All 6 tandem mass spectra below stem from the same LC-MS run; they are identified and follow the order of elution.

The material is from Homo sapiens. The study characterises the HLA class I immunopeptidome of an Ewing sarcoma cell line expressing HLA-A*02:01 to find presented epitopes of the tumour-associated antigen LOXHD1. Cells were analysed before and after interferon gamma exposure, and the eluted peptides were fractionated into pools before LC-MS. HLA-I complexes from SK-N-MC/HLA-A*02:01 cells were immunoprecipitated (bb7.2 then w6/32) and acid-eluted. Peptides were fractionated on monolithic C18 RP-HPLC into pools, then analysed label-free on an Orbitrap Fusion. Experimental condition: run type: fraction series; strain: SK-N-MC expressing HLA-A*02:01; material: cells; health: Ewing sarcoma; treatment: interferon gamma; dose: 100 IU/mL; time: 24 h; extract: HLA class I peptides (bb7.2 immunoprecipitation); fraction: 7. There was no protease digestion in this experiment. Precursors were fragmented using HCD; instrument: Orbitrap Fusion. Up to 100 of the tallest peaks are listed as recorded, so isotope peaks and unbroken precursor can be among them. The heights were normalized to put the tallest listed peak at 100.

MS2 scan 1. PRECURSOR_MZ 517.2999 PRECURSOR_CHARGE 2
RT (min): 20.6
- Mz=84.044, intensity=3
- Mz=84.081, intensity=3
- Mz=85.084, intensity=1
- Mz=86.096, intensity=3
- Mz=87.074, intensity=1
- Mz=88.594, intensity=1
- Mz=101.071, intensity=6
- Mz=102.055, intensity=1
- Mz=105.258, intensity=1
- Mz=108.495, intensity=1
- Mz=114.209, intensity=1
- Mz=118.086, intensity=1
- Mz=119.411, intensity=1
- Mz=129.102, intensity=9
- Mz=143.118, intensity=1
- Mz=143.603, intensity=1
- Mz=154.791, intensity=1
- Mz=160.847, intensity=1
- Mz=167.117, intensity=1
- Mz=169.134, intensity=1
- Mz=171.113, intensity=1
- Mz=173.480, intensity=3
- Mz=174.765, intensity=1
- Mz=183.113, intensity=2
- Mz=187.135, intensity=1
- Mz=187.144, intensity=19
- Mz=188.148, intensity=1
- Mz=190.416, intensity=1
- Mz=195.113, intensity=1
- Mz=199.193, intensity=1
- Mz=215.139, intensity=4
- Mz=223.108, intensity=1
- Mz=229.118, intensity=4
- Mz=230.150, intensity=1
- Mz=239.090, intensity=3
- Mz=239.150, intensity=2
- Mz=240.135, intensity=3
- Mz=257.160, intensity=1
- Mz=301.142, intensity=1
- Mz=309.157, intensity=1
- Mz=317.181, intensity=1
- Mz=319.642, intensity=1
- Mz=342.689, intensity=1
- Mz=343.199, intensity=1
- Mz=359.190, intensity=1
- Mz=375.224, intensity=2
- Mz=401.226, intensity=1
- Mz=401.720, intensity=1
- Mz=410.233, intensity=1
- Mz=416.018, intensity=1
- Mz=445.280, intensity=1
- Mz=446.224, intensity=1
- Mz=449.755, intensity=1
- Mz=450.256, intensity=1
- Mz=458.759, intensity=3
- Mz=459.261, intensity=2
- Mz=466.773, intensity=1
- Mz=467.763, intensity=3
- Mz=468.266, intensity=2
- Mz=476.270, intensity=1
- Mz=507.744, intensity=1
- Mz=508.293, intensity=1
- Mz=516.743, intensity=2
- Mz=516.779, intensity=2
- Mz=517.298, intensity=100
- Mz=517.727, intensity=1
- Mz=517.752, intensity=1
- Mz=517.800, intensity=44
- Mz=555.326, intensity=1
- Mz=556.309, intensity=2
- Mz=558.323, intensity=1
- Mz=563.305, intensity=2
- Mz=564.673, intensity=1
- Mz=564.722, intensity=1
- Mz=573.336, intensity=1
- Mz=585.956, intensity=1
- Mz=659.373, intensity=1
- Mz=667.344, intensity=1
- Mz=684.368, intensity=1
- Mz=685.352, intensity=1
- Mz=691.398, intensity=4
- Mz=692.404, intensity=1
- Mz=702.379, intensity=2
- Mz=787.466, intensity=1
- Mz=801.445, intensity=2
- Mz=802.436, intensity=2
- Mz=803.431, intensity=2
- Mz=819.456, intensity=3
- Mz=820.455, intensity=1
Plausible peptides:
  TLQKSTKEV, probability 0.99
Elemental formula: C44H80N12O16
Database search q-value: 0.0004
Organism: Homo sapiens
Interpreted peaks:
y_1 118.086
y_3 375.224
y_4 476.270
y_5 563.305
y_6 691.398
y_7 819.456
y_7++ 410.233
y_8++ 466.773
b_2 215.139
b_3 343.199
b_5 558.323
b_6 659.373
b_7 787.466
b_8++ 458.759
y_2-H2O 229.118
y_7-H2O 801.445
y_7-NH3 802.436
y_7-H2O++ 401.226
y_7-NH3++ 401.720
b_8-H2O++ 449.755
a_2 187.144
precursor-H2O++ 508.293
precursor++ 517.298
internal-TK 230.150
internal-QK 257.160
internal-KST 317.181
internal-TKE 359.190
internal-KSTK 445.280
internal-STKE 446.224
immonium E-H2O 84.044
immonium K-NH3 84.081
immonium L/I 86.096
immonium Q 101.071
immonium E 102.055
immonium K-NH3 13C 85.084
a_2 13C 188.148
b_8-H2O++ 13C 450.256
b_8++ 13C 459.261
precursor++ 13C 517.800
y_6 13C 692.404
y_7 13C 820.455

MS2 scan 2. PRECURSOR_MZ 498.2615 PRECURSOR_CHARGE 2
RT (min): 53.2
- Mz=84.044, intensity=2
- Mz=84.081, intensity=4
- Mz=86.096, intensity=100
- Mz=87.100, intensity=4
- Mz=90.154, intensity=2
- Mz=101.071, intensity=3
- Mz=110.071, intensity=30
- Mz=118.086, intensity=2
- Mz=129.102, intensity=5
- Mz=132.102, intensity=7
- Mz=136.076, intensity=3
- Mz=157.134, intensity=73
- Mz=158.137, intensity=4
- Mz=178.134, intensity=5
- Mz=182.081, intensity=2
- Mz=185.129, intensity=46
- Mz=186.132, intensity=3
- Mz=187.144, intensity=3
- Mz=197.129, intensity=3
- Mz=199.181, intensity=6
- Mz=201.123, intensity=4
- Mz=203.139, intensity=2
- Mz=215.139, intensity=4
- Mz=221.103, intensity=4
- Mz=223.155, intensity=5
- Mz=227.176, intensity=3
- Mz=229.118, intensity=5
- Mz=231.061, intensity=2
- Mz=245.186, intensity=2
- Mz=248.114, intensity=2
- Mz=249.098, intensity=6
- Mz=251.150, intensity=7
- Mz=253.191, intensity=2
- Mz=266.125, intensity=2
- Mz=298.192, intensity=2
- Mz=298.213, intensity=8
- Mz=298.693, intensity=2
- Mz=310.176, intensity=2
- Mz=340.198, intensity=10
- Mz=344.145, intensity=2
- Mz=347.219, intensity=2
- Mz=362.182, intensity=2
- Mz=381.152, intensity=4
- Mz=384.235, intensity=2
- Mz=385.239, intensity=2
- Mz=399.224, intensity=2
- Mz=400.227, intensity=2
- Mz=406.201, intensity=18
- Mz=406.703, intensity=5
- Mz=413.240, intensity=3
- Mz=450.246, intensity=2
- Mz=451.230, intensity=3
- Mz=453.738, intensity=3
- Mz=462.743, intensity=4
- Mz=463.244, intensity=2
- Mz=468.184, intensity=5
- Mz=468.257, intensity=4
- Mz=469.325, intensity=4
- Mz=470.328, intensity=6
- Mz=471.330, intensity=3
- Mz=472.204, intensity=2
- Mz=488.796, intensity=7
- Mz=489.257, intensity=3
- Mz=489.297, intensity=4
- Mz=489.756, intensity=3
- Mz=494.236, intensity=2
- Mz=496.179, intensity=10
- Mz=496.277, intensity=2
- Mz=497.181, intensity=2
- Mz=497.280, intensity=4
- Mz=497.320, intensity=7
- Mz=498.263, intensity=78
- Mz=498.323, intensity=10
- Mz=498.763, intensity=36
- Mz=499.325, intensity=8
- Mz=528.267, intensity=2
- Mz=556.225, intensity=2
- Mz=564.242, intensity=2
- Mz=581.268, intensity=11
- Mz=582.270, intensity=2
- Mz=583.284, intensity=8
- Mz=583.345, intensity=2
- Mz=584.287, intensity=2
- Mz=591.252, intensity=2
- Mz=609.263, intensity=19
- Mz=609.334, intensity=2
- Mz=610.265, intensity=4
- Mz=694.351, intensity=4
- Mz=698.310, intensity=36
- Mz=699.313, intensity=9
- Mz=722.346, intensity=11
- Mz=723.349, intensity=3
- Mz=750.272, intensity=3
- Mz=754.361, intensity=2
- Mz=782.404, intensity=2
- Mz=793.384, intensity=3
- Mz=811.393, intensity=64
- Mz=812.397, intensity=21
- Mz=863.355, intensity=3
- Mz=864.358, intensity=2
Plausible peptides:
  ALLDDQHLA, probability 0.99
Elemental formula: C43H70N12O15
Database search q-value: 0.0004
Organism: Homo sapiens
Interpreted peaks:
y_2 203.139
y_3 340.198
y_4 468.257
y_5 583.284
y_6 698.310
y_7 811.393
y_7++ 406.201
y_8++ 462.743
b_2 185.129
b_3 298.213
b_4 413.240
b_5 528.267
b_7 793.384
b_8++ 453.738
y_4-H2O 450.246
y_4-NH3 451.230
a_2 157.134
precursor-H2O++ 489.257
precursor++ 498.263
internal-LL-CO 199.181
internal-LD-CO 201.123
internal-HL-CO 223.155
internal-LL 227.176
internal-LD 229.118
internal-DD 231.061
internal-HL 251.150
internal-QH 266.125
internal-LDD 344.145
internal-DQH 381.152
internal-LDDQ 472.204
internal-DQHL 494.236
internal-DDQH 496.179
immonium Q-NH3 84.044
immonium L/I 86.096
immonium Q 101.071
immonium H 110.071
immonium L/I 13C 87.100
a_2 13C 158.137
b_2 13C 186.132
y_7++ 13C 406.703
y_8++ 13C 463.244
precursor-H2O++ 13C 489.756
internal-DDQH 13C 497.181
precursor++ 13C 498.763
y_5 13C 584.287
y_6 13C 699.313
y_7 13C 812.397
Looks chimeric with: RINIPPPSV (2+), giving y_1 118.086, b_3 384.235, y_4 399.224, y_5 496.277, b_4 497.320

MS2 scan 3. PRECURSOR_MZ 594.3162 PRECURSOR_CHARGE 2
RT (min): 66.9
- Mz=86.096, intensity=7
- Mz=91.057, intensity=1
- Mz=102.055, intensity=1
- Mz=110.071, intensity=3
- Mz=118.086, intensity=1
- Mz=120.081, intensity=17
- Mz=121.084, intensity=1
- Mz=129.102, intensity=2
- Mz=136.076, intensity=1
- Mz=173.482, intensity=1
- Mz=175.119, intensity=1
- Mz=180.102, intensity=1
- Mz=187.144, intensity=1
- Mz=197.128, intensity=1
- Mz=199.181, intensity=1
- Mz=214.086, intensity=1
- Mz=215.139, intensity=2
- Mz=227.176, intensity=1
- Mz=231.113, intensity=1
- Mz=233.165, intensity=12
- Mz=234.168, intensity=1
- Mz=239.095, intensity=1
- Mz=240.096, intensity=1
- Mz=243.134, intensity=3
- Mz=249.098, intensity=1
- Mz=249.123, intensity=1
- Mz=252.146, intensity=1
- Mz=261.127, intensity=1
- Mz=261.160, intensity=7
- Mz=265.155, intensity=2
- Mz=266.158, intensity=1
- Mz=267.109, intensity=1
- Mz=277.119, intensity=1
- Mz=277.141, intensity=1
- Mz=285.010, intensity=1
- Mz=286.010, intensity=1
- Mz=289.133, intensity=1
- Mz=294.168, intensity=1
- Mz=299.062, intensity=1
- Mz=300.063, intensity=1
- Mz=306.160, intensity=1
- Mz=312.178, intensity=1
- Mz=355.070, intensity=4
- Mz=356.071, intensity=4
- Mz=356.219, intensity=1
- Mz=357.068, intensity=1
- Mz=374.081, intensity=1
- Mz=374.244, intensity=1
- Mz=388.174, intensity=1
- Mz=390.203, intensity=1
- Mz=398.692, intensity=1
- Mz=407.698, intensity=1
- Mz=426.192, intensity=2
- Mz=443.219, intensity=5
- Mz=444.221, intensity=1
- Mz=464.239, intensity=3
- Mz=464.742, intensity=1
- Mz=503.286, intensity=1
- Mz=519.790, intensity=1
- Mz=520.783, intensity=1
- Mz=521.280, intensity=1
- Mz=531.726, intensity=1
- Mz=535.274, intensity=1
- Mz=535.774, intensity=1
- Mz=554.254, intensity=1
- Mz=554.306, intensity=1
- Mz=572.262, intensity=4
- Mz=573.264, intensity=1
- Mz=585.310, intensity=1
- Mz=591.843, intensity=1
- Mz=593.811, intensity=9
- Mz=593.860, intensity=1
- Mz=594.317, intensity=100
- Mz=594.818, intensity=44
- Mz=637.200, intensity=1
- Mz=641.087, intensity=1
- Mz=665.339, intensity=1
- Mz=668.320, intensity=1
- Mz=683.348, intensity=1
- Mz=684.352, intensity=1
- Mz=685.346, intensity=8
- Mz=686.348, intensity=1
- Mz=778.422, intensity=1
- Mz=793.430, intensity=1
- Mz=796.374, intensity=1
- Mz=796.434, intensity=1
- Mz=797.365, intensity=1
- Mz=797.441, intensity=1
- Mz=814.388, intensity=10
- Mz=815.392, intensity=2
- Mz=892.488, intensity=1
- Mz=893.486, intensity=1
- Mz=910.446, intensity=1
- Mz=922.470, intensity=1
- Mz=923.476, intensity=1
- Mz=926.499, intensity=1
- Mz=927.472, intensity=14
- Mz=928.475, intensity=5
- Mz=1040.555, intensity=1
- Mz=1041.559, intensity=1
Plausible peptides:
  FLLELEHRM, probability 0.99
Elemental formula: C54H86N14O14S
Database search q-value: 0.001
Organism: Homo sapiens
Interpreted peaks:
y_2 306.160
y_3 443.219
y_4 572.262
y_5 685.346
y_6 814.388
y_6++ 407.698
y_7 927.472
y_7++ 464.239
y_8 1040.555
y_8++ 520.783
b_2 261.160
b_3 374.244
b_4 503.286
b_8++ 519.790
y_2-NH3 289.133
y_3-NH3 426.192
y_4-H2O 554.254
y_5-NH3 668.320
y_6-H2O 796.374
y_6-NH3 797.365
y_6-H2O++ 398.692
y_7-NH3 910.446
a_2 233.165
precursor-H2O++ 585.310
precursor++ 594.317
internal-LL-CO 199.181
internal-LE-CO 215.139
internal-LL 227.176
internal-LE 243.134
internal-EH-H2O 249.098
internal-EH 267.109
internal-HR 294.168
internal-LLE 356.219
immonium L/I 86.096
immonium E 102.055
immonium H 110.071
immonium F 120.081
immonium F 13C 121.084
a_2 13C 234.168
y_3 13C 444.221
y_7++ 13C 464.742
y_8++ 13C 521.280
y_4 13C 573.264
precursor++ 13C 594.818
y_5 13C 686.348
y_6 13C 815.392
y_7 13C 928.475
y_8 13C 1041.559

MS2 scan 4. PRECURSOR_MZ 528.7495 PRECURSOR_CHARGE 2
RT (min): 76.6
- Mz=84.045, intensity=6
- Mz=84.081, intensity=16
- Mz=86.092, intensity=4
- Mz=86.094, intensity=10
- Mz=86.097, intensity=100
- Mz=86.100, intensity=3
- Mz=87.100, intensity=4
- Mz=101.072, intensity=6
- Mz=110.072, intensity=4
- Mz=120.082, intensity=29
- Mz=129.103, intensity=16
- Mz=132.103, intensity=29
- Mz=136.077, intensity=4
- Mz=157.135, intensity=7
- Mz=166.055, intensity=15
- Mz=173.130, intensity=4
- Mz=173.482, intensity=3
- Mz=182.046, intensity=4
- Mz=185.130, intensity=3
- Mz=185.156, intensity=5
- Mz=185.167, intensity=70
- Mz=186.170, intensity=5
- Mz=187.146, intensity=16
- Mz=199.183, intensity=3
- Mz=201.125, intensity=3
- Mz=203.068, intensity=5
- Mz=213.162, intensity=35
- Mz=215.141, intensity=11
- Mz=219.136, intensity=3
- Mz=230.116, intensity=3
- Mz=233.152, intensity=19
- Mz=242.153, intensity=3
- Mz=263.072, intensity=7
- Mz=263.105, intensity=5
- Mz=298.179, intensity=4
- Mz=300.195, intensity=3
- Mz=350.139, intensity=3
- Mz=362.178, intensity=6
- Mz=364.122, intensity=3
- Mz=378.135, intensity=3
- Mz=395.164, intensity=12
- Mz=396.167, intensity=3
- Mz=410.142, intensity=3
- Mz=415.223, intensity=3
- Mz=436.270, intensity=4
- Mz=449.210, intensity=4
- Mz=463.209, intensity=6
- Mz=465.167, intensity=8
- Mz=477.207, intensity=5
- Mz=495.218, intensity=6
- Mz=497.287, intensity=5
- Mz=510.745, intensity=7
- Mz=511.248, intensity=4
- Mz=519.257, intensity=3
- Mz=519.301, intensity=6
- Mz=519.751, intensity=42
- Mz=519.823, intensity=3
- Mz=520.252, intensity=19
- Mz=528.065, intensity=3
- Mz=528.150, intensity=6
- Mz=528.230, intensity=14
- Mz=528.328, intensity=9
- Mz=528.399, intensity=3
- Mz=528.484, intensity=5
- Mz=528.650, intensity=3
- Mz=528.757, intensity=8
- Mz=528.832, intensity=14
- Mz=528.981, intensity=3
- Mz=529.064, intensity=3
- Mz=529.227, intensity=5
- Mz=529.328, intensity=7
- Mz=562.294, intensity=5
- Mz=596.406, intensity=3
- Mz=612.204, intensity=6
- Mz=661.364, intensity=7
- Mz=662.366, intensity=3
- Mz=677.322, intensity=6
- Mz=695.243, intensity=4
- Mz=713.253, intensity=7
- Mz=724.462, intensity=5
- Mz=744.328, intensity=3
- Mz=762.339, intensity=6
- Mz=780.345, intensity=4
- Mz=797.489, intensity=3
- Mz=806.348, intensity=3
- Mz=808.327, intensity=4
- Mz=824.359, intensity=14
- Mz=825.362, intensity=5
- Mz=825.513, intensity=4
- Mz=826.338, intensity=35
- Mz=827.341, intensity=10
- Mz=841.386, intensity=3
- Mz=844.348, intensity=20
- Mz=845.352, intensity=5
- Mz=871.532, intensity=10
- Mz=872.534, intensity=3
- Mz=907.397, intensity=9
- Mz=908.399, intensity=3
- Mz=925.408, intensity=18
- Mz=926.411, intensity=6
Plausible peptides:
  VISDFDM[Oxidation]TL, probability 0.99
Elemental formula: C46H73N9O17S
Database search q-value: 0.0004
Organism: Homo sapiens
Interpreted peaks:
y_1 132.103
y_2 233.152
y_4 495.218
y_7 844.348
b_2 213.162
b_3 300.195
b_4 415.223
b_5 562.294
b_6 677.322
b_7 824.359
b_8 925.408
y_2-H2O 215.141
y_3-H2O 362.178
y_4-H2O 477.207
y_7-CH4SO 780.345
y_7-H2O 826.338
b_7-H2O 806.348
b_8-H2O 907.397
a_2 185.167
precursor-H2O++ 519.751
precursor++ 528.757
internal-IS-CO 173.130
internal-IS 201.125
internal-SD 203.068
internal-DM[Oxidation] 263.072
internal-DF 263.105
internal-SDF 350.139
internal-DM[Oxidation]T 364.122
internal-DFD 378.135
internal-FDM[Oxidation] 410.142
internal-SDFD 465.167
immonium L/I 86.097
immonium F 120.082
immonium L/I 13C 87.100
a_2 13C 186.170
precursor-H2O++ 13C 520.252
b_7 13C 825.362
y_7-H2O 13C 827.341
y_7 13C 845.352
b_8-H2O 13C 908.399
b_8 13C 926.411

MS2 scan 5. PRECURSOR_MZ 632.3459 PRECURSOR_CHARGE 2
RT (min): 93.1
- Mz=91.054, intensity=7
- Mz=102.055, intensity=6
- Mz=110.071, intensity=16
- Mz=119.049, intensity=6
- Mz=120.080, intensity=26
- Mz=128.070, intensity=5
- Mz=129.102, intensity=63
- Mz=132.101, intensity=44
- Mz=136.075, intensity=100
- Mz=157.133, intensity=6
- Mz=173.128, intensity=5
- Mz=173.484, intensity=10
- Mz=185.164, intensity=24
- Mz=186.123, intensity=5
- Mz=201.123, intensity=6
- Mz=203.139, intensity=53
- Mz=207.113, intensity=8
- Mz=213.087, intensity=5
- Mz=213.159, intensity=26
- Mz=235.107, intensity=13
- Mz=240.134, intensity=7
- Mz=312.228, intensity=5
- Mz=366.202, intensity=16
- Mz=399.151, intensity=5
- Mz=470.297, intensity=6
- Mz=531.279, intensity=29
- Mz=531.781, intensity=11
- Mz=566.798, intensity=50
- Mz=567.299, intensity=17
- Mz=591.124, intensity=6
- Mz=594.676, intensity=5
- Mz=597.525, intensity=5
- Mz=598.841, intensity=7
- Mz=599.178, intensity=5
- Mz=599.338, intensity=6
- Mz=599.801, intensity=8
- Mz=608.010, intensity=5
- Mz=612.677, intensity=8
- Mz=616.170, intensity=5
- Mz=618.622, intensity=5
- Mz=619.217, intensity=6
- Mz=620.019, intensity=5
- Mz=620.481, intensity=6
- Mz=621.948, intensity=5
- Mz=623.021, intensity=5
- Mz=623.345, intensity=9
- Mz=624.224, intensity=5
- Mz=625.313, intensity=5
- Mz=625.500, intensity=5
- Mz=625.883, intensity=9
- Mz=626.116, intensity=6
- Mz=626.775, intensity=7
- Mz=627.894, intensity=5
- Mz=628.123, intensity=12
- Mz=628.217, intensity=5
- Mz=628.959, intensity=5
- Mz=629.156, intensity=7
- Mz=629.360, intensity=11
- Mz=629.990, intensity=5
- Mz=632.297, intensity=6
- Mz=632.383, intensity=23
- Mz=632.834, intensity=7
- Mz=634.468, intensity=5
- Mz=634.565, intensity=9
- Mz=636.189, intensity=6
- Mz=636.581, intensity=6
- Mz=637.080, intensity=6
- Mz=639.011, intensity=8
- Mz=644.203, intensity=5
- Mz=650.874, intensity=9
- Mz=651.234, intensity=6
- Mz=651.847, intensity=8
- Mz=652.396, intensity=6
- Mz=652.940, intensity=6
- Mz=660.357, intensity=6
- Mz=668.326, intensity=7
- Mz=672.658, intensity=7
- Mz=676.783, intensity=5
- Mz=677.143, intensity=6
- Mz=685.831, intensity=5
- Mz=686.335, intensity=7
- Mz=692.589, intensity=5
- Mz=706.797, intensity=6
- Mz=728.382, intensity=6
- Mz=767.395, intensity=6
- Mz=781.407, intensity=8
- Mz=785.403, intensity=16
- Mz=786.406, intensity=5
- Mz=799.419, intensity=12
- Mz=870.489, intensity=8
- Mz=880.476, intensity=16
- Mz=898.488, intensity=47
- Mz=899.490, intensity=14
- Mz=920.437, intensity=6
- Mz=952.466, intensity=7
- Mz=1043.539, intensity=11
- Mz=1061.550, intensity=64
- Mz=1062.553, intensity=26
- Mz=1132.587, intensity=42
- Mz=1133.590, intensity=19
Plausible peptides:
  VLVGTEEGLYAL, probability 0.99
Elemental formula: C58H94N12O19
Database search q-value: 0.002
Organism: Homo sapiens
Interpreted peaks:
y_1 132.101
y_2 203.139
y_3 366.202
y_9 952.466
b_2 213.159
b_3 312.228
b_5 470.297
b_7 728.382
b_8 785.403
b_9 898.488
b_10 1061.550
b_11 1132.587
b_8-H2O 767.395
b_9-H2O 880.476
b_10-H2O 1043.539
a_2 185.164
a_9 870.489
precursor-H2O++ 623.345
internal-YA-CO 207.113
internal-YA 235.107
immonium E 102.055
immonium Y 136.075
b_8 13C 786.406
b_9 13C 899.490
b_10 13C 1062.553
b_11 13C 1133.590

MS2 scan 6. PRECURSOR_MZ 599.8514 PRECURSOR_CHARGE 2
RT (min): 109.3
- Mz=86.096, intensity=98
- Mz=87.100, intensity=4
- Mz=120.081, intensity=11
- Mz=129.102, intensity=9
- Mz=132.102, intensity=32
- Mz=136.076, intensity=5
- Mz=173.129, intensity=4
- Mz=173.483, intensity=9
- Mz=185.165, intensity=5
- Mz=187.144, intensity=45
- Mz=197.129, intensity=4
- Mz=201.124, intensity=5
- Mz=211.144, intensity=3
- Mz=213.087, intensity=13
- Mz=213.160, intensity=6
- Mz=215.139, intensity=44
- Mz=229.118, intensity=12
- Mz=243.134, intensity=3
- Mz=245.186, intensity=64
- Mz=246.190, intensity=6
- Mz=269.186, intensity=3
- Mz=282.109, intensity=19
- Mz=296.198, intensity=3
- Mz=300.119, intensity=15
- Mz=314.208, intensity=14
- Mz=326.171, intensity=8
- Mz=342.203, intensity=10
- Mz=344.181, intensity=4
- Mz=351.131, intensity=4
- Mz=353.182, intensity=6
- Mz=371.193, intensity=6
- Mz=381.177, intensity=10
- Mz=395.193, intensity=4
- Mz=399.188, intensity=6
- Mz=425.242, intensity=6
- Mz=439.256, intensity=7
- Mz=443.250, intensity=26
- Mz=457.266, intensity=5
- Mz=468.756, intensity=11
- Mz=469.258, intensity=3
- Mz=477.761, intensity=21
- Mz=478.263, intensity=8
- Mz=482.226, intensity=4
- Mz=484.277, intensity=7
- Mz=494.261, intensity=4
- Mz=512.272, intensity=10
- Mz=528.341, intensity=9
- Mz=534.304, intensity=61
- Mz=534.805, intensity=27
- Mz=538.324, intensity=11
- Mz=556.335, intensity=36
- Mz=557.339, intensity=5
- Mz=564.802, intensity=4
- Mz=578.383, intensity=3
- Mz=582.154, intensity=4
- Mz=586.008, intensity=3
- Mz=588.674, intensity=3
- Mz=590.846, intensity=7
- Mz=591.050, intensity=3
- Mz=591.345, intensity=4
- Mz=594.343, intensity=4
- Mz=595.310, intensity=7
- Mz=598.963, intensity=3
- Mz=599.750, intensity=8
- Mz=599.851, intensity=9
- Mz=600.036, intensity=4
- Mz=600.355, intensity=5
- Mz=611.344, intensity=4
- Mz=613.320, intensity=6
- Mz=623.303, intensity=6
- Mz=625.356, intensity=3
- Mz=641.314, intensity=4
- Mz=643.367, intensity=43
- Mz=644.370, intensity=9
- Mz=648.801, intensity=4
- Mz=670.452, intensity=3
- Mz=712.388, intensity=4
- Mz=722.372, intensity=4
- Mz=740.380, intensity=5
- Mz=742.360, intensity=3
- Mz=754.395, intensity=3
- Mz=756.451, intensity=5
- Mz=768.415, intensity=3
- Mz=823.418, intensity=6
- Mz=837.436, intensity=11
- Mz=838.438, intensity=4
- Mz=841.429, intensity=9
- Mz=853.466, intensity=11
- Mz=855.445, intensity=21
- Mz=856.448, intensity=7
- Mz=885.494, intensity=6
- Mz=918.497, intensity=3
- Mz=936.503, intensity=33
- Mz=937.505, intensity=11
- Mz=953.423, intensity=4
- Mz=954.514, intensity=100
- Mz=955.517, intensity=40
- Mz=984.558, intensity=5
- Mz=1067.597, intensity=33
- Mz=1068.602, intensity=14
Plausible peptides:
  TLVELPDSVLL, probability 0.99
Elemental formula: C55H95N11O18
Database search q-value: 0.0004
Organism: Homo sapiens
Interpreted peaks:
y_1 132.102
y_2 245.186
y_6 643.367
y_7 756.451
y_8 885.494
y_9 984.558
b_2 215.139
b_3 314.208
b_4 443.250
b_5 556.335
b_7 768.415
b_8 855.445
b_9 954.514
b_10 1067.597
y_6-H2O 625.356
b_2-H2O 197.129
b_3-H2O 296.198
b_4-H2O 425.242
b_5-H2O 538.324
b_8-H2O 837.436
b_9-H2O 936.503
a_2 187.144
a_5 528.341
precursor-H2O++ 590.846
precursor++ 599.851
internal-LV-CO 185.165
internal-VE-CO 201.124
internal-LP 211.144
internal-PD 213.087
internal-LV 213.160
internal-VE 229.118
internal-EL 243.134
internal-PDS-H2O 282.109
internal-PDS 300.119
internal-LPD 326.171
internal-LVE 342.203
internal-PDSV 399.188
internal-VELP 439.256
internal-PDSVL 512.272
immonium L/I 86.096
immonium L/I 13C 87.100
y_2 13C 246.190
b_5 13C 557.339
precursor-H2O++ 13C 591.345
precursor++ 13C 600.355
y_6 13C 644.370
b_8-H2O 13C 838.438
b_8 13C 856.448
b_9-H2O 13C 937.505
b_9 13C 955.517
b_10 13C 1068.602